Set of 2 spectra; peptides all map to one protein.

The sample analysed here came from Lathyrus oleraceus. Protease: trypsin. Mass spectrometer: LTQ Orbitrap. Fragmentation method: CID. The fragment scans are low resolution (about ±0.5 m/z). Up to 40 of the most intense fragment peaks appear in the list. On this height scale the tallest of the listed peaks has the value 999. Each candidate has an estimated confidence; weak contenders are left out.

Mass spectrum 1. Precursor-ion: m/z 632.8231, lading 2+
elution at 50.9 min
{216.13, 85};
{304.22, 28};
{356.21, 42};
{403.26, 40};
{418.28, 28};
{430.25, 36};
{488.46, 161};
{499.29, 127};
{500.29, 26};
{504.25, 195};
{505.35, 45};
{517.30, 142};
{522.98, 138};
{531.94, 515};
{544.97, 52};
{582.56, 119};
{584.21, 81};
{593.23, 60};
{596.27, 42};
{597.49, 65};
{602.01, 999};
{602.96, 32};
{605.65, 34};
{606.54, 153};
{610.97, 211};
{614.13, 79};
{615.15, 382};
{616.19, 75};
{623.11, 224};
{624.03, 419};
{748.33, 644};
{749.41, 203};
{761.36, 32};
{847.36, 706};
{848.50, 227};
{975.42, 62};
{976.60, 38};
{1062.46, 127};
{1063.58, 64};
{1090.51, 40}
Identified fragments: 304.22 (y2); 403.26 (y3); 418.28 (b4); 488.46 (y8++); 499.29 (b5-H2O); 504.25 (y4); 505.35 (y4 isotope); 517.30 (b5); 522.98 (y9-H2O++); 531.94 (y9++); 582.56 (y10++); 614.13 (b6-H2O); 624.03 (parent-H2O++); 748.33 (y6); 749.41 (y6 isotope); 761.36 (b7); 847.36 (y7); 848.50 (y7 isotope); 975.42 (y8); 976.60 (y8 isotope); 1062.46 (y9); 1063.58 (y9 isotope); 1090.51 (b10)
Proposed peptide: TTSKVDETVER - confident

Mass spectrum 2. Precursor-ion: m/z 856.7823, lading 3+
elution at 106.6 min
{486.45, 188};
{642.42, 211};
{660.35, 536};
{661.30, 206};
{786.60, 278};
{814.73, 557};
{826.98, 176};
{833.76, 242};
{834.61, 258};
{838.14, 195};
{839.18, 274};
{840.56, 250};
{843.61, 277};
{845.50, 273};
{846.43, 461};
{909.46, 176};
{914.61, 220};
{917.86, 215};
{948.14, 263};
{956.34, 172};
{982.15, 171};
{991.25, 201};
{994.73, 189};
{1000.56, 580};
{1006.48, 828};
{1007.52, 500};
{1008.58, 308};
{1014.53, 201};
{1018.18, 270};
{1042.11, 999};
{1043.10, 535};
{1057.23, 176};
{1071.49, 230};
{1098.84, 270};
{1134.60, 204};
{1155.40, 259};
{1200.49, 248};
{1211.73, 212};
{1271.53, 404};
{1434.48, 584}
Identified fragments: 486.45 (y4); 660.35 (b6); 661.30 (b6 isotope); 840.56 (y14-H2O++); 843.61 (y7); 1006.48 (y8); 1007.52 (y8 isotope); 1042.11 (b19++); 1071.49 (b11); 1098.84 (b20++); 1134.60 (y9); 1155.40 (b21++); 1200.49 (b12); 1211.73 (b22++); 1271.53 (b13); 1434.48 (b14)
Proposed peptide: RGPSMMPGGSIEAYKYIEDILLK - confident

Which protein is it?
6-phosphogluconate dehydrogenase, decarboxylating (KIW84_035858, A0A9D4Y793, Pisum sativum).

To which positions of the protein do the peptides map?
TTSKVDETVER (37-47), RGPSMMPGGSIEAYKYIEDILLK (141-163).

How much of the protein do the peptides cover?
Sequence coverage: 34/486 residues, 7%.